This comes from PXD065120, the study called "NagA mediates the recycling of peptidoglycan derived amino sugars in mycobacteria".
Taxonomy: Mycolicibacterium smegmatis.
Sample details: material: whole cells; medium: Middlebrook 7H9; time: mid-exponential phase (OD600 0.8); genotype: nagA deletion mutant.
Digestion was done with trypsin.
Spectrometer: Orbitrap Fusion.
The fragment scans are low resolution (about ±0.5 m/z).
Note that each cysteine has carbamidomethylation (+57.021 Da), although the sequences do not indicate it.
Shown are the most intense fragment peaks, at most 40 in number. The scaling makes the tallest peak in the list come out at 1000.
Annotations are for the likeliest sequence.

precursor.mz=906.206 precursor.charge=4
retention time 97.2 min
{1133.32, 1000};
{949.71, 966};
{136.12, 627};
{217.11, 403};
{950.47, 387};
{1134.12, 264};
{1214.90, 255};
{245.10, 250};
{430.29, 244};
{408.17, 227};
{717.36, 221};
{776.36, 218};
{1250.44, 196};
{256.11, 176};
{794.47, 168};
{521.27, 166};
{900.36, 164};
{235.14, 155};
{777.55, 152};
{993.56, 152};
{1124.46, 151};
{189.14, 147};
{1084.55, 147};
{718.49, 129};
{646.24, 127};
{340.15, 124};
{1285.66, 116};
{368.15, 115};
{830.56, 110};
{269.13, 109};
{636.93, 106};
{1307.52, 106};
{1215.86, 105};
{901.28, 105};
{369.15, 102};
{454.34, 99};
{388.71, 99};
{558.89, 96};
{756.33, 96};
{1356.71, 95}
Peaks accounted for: 136.12 -> immonium Y; 189.14 -> a2; 217.11 -> b2; 430.29 -> y4; 646.24 -> y6; 717.36 -> y7; 718.49 -> y7 iso1; 830.56 -> y8; 949.71 -> y17(2+); 993.56 -> y9; 1084.55 -> y20(2+); 1133.32 -> y21(2+); 1214.90 -> y22(2+); 1250.44 -> y23(2+) or b23(2+); 1285.66 -> y11; 1356.71 -> y12
Peptide: SEPFYITTAIAYPNGVPHIGHAYEYIATDAIAR
Probability: 90%
Mods: none | Molecular formula: C168H245N41O49 | Theoretical neutral mass: 3620.7940 Da | Protein: Methionine--tRNA ligase (metG, I7FSA8)